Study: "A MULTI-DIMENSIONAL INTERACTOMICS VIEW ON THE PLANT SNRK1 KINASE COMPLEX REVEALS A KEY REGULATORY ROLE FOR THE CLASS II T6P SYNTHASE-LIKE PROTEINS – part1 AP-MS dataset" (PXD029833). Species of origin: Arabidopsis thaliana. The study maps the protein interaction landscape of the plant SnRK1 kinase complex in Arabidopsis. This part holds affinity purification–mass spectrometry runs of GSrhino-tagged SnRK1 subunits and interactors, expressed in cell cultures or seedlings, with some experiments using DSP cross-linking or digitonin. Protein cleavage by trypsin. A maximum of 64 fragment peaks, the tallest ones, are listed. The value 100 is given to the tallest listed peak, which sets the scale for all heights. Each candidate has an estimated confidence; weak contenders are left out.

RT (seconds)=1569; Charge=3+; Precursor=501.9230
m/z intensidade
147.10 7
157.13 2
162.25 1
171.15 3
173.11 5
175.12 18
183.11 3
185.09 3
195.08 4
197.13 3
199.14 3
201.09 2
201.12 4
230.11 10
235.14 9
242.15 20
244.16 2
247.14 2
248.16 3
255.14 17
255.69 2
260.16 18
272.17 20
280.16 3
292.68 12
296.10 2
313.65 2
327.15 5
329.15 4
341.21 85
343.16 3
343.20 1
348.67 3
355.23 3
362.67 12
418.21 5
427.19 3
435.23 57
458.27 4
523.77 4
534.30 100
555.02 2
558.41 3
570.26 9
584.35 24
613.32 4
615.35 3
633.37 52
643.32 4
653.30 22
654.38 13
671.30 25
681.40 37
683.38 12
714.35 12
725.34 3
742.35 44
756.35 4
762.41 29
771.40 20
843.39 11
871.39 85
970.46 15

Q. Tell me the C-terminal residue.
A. Arginine, written R.

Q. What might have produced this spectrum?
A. N(deam)GRPSGTAEVVYPR 98%

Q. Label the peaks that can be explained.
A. VV-CO internal at 171.15 | y(1)+ at 175.12 | PS internal at 185.09 | VV internal at 199.14 | AE internal at 201.09 | GTA internal at 230.11 | y(2)-NH3+ at 255.14 | y(2)+ at 272.17 | b(7)-H2O++ at 327.15 | b(3)+ at 329.15 | b(8)-H2O++ at 362.67 | y(3)-NH3+ at 418.21 | b(9)-H2O++ at 427.19 | y(3)+ at 435.23 | y(4)+ at 534.30 | b(6)+ at 570.26 | y(5)+ at 633.37 | a(7)+ at 643.32 | b(7)-H2O+ at 653.30 | b(7)+ at 671.30 | a(8)+ at 714.35 | b(8)+ at 742.35 | y(6)+ at 762.41 | a(9)+ at 843.39 | b(9)+ at 871.39 | b(10)+ at 970.46

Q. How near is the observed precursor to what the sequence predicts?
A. The mass error is -0.4 ppm, as the calculated m/z is 501.9232.

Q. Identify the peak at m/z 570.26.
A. Peak at m/z 570.26, assigned b(6)+: the first 6 residues (NGRPSG), charge 1+.

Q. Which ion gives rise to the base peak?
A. m/z 534.30 represents y(4)+, namely the last 4 residues (VYPR), charge 1+.

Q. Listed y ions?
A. y1, y2, y3, y4, y5 and y6.